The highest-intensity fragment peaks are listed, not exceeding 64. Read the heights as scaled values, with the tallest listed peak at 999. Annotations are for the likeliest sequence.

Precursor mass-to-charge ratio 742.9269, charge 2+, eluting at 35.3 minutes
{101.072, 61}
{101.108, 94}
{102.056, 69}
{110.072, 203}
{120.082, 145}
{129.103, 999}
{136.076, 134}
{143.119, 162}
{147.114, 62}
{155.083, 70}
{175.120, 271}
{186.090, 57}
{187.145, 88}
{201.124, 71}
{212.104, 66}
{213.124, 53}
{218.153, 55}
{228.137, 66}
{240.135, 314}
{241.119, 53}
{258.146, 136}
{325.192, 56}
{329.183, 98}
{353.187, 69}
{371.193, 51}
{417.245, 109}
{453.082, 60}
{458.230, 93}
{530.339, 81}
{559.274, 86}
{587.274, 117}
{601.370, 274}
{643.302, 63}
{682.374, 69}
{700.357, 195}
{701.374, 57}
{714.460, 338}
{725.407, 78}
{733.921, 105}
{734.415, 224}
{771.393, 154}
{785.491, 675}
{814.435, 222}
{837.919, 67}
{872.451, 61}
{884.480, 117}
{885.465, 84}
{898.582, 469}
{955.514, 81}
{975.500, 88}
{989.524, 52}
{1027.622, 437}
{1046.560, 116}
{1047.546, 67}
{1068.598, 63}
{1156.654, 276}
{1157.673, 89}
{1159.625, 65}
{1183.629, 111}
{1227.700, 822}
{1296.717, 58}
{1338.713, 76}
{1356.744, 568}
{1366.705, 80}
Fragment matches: y1 +R = 175.120, y3 +LE = 417.245, y4 +L = 530.339, y5 +A = 601.370, y6 +L = 714.460, y7 +A = 785.491, y8 +L = 898.582, y9 +E = 1027.622, y10 +E = 1156.654, y11 +A = 1227.700, y12 +E = 1356.744, b2 +KE = 258.146, b3 +A = 329.183, b4 +E = 458.230, b5 +E = 587.274, b6 +L = 700.357, b7 +A = 771.393, b8 +L = 884.480, b9 +A = 955.514, b10 +L = 1068.598, b2-H2O = 240.135, b2-NH3 = 241.119, a1 = 101.108, a5 = 559.274, prec-H2O^2 = 733.921, prec-NH3^2 = 734.415, Imm-E = 102.056
Peptide call: KEAEELALALLER - 99%
Theoretical neutral mass: 1483.8246 Da | Matched intensity: 61% | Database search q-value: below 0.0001 | From protein: Amino acid ABC transporter ATP-binding protein (C3Y92_19270, A0A4V0YRB9) | Residues: 113-125 | Neutral mass: 1483.839 Da | Order not fixed by the main ion series: L11-E12

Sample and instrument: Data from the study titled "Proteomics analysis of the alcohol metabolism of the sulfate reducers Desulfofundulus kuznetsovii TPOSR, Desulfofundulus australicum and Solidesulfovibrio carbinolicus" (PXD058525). The sample: material: cells; genotype: wild type; treatment: electron donor: methanol; dose: 20 mM; medium: sulfate basal medium with cobalt and vitamin B12; time: mid-exponential phase. The peptides result from digestion with trypsin. Instrument and fragmentation method: Orbitrap Exploris 480, HCD.